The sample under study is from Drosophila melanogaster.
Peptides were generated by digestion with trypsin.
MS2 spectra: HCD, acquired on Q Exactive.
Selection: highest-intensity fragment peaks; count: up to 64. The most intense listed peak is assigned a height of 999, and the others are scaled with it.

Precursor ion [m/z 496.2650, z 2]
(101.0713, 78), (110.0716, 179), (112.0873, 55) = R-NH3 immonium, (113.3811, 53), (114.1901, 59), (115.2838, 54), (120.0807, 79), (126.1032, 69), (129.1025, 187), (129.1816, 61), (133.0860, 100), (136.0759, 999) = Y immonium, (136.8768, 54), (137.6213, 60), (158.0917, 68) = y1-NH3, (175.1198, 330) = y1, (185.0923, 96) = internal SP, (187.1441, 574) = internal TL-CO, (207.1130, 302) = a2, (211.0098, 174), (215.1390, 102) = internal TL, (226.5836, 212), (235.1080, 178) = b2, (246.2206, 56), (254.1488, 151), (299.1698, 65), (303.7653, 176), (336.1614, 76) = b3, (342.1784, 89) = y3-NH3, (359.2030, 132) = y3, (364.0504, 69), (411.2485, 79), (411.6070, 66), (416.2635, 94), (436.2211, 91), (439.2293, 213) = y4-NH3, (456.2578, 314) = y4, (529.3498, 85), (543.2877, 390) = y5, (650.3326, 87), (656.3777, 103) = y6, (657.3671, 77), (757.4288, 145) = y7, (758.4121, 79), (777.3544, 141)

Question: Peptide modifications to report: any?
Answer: No, none to report.

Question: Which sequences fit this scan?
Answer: YATLSPPSR
Confidence in the match: secure, 99%
Other candidates: none

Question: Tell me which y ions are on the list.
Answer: y1, y3, y4, y5, y6 and y7.

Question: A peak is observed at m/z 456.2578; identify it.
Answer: That peak, m/z 456.2578, is y4: the last 4 residues (PPSR), charge 1+.

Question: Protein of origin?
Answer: MIP15314p (CG16936-RA, D2NUG2), residues 25 to 33 (not unique: other genes encoding it, 1).

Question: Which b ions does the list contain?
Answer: b2 and b3.